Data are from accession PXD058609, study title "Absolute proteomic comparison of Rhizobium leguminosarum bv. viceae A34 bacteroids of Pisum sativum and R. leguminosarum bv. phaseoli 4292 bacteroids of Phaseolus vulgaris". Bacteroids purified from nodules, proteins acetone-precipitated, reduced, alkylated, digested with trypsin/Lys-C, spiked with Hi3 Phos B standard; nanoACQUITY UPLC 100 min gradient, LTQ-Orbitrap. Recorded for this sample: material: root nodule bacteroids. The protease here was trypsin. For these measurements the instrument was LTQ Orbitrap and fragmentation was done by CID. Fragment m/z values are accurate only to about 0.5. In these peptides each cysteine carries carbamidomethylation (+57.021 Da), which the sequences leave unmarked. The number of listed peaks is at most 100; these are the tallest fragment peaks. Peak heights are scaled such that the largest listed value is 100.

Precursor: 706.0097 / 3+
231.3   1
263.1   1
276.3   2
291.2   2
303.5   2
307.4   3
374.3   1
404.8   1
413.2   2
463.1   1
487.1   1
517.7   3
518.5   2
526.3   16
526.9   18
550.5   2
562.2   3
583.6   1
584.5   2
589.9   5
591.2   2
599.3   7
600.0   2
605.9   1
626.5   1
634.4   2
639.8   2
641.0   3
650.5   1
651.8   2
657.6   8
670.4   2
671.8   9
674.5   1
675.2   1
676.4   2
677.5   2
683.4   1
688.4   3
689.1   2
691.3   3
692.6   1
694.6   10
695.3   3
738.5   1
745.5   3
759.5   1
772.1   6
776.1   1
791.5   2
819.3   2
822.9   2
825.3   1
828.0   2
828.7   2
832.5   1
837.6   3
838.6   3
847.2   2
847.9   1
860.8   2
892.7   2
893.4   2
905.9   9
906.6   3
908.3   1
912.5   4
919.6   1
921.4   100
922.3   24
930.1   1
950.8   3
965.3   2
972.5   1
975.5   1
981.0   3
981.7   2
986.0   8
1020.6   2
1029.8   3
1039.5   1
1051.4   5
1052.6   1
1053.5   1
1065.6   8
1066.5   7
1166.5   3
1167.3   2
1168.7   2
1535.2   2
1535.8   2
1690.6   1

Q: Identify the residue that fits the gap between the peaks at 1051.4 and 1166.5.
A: A difference of 115.1 is observed; it matches aspartate (D), residue mass 115.0.

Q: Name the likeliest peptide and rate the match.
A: FKGEIYVIDPEKCTECK
Confidence in the match: 99%
Lower-ranked matches: none

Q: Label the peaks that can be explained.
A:
mz,ion
526.3,y8(2+)
828.0,y13(2+)
837.6,b7
892.7,y14(2+)
905.9,b15(2+)
921.4,y15(2+)
950.8,b8
1051.4,y8
1065.6,b9
1066.5,b9 isotope
1166.5,y9
1167.3,y9 isotope

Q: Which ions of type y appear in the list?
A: y8, y9, y13, y14 and y15.

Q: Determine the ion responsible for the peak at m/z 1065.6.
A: The peak at m/z 1065.6 comes from b9, that is, the first 9 residues (FKGEIYVID), charge 1+.

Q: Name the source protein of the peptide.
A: Ferredoxin-like protein in nif region (GGE66_006457, A0A7X0A0B9, Rhizobium leguminosarum), residues 27 to 43.

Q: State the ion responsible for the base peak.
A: At m/z 921.4 the ion is y15(2+), which denotes the last 15 residues (GEIYVIDPEKCTECK), charge 2+.